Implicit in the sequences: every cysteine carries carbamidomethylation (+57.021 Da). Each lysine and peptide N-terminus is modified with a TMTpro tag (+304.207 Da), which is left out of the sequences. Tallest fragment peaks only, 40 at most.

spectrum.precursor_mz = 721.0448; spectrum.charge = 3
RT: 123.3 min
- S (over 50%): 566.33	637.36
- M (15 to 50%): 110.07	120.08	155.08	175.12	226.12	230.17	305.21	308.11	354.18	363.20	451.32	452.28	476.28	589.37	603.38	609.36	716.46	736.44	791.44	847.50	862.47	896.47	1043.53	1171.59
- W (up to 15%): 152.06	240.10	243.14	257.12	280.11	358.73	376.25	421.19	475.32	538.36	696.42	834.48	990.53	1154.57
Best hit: FNAPGAQQFCFLLSTR
Assignment confidence: high, 99%
Modifications: only the fixed ones | Elemental formula: C92[13C]7H150N24[15N]2O26S | Monoisotopic mass: 2160.1111 Da | Precursor mass error: +0.7 ppm | Matched intensity: 73% | Bonds covered: 13 of 15 | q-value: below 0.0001 | Measured neutral mass: 2160.113 Da | Order taken from the database: P4-G5, S14-T15
Identified fragments:
* 175.12 = y1
* 363.20 = y3
* 476.28 = y4
* 589.37 = y5
* 736.44 = y6
* 896.47 = y7
* 1043.53 = y8
* 1171.59 = y9
* 452.28 = b1
* 566.33 = b2
* 637.36 = b3
* 791.44 = b5
* 862.47 = b6
* 990.53 = b7
* 1154.57 = y9-NH3
* 609.36 = a3
* 834.48 = a6
* 155.08 = internal PG
* 226.12 = internal APG
* 257.12 = internal QQ
* 280.11 = internal FC-CO
* 308.11 = internal FC
* 354.18 = internal PGAQ
* 421.19 = internal CFL
* 120.08 = F immonium
* 305.21 = tag ion

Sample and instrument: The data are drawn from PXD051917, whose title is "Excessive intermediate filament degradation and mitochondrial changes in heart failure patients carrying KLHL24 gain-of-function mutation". Source organism: Homo sapiens. The protease here was trypsin. MS2 spectra: HCD, acquired on Orbitrap Exploris 480.